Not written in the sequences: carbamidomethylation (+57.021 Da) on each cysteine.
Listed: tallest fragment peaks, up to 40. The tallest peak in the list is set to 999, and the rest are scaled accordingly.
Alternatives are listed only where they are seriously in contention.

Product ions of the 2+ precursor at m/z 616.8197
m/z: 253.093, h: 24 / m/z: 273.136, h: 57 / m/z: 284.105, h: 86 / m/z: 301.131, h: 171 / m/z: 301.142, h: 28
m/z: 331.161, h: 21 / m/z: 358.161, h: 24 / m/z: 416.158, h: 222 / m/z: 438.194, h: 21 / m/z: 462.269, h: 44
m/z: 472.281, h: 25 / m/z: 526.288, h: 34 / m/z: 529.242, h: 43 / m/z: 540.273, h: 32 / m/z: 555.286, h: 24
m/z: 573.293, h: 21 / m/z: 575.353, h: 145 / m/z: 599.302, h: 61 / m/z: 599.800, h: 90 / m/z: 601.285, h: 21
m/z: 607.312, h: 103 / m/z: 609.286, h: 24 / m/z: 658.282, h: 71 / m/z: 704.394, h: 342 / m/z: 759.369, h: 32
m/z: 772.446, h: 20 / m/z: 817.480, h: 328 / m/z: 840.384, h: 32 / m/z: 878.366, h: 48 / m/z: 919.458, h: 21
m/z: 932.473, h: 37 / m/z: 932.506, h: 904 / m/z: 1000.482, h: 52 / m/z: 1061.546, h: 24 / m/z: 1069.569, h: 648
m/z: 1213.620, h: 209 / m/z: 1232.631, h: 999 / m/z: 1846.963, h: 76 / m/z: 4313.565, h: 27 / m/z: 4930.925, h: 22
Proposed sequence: YHDIEISSIR
Assignment confidence: 99%
Alternative assignments: none close
Modified residues: none; Precursor mass error: +4.2 ppm; Backbone bonds with an ion: 6 of 9; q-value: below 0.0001; Order taken from the database: S7-R10
Interpreted peaks:
  253.093 int HD
  273.136 a2
  301.131 b2
  358.161 int DIE
  416.158 b3
  462.269 y4
  526.288 y9-H2O^2
  529.242 b4
  575.353 y5
  658.282 b5
  704.394 y6
  817.480 y7
  840.384 b7-H2O
  932.506 y8
  1069.569 y9
  1232.631 prec

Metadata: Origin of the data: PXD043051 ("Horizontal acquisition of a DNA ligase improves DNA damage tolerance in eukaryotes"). This one is from Adineta vaga. Experimental condition: material: whole animal soluble protein extract. The proteins had been digested by trypsin. Instrument: timsTOF Pro.